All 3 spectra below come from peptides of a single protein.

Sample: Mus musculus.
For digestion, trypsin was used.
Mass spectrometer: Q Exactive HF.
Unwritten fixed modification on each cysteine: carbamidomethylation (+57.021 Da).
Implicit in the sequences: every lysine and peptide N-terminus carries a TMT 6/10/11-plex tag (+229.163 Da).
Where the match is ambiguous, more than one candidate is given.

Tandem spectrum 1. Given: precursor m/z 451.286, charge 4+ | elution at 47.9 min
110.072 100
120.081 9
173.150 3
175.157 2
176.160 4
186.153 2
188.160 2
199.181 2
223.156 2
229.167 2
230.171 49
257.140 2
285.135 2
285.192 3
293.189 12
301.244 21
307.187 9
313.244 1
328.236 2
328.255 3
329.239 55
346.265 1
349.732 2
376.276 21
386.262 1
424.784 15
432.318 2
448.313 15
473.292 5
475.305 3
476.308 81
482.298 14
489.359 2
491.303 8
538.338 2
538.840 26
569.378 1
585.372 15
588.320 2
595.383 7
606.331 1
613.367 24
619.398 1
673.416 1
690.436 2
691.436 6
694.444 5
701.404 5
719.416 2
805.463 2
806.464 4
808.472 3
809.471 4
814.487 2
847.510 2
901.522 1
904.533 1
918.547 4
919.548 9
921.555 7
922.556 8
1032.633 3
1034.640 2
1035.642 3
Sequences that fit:
* VFHILDKDK, firm
Annotation: 110.072: imm. H, 476.308: b2, 329.239: b1, 230.171: intact tag, 538.840: y5++, 613.367: b3, 376.276: y1, 301.244: a1, 424.784: y3++, 448.313: a2, 585.372: a3, 482.298: y4++, 307.187: b3++, 120.081: imm. F, 491.303: y2, 595.383: y6++, 701.404: internal-LDKD, 473.292: y2-H2O, 588.320: internal-DKD, 285.135: internal-FH, 257.140: internal-FH-CO

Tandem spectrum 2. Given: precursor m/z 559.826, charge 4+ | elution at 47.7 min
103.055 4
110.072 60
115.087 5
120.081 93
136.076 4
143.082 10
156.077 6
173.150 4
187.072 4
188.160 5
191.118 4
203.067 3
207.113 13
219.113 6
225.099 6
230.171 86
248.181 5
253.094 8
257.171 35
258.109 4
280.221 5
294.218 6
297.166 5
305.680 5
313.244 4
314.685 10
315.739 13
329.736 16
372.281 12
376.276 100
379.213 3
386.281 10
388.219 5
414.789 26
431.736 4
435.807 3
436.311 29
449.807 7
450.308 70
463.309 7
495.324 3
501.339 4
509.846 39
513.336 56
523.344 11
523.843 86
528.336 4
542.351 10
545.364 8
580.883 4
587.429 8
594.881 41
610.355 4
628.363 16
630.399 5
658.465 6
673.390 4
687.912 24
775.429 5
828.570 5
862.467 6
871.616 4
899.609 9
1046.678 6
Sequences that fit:
* KAIGAFAAADSFDHK, firm
Annotation: 376.276: y1, 120.081: imm. F, 230.171: intact tag, 523.843: b6++, 450.308: b5++, 110.072: imm. H, 513.336: y2, 594.881: b8++, 257.171: y2++, 414.789: b4++, 687.912: b10++, 628.363: y3, 329.736: b2++, 386.281: b3++, 314.685: y3++, 143.082: internal-AA, 899.609: b5, 253.094: internal-DH, 587.429: b1, 294.218: b1++, 219.113: internal-AF, 862.467: y5, 658.465: b2, 225.099: internal-DH-CO, 1046.678: b6, 305.680: y3-H2O++, 775.429: y4, 115.087: internal-AA-CO, 388.219: y4++, 828.570: b4, 630.399: b9++, 431.736: y5++, 610.355: y3-H2O, 191.118: internal-AF-CO, 871.616: a5, 258.109: internal-AAD, 187.072: internal-AD, 203.067: internal-DS, 495.324: y2-H2O, 379.213: y4-H2O++

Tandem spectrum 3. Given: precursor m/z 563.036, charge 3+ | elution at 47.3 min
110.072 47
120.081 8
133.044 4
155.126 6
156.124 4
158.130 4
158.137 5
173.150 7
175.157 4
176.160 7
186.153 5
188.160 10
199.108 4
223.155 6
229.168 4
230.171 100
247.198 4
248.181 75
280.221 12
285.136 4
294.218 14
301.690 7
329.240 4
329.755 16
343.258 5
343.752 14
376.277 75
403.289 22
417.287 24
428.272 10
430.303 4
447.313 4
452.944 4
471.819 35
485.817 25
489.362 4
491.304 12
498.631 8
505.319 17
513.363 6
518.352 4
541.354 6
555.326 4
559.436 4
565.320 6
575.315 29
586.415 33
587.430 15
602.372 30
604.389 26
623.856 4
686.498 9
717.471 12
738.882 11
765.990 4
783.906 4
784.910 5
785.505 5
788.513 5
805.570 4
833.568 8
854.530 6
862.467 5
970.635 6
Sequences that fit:
* KVFHILDK, firm
Annotation: 230.171: intact tag, 376.277: y1, 110.072: imm. H, 604.389: y3, 485.817: b4++, 417.287: b3++, 587.430: b1, 294.218: b1++, 343.752: b2++, 491.304: y2, 717.471: y4, 686.498: b2, 833.568: b3, 120.081: imm. F, 854.530: y5, 970.635: b4, 559.436: a1, 805.570: a3

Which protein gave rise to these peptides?
Parvalbumin alpha (Pvalb, P32848).

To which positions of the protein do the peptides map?
KAIGAFAAADSFDHK (14-28), KVFHILDK (46-53), VFHILDKDK (47-55).

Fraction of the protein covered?
They cover 23% of the protein, 25 of its 110 residues.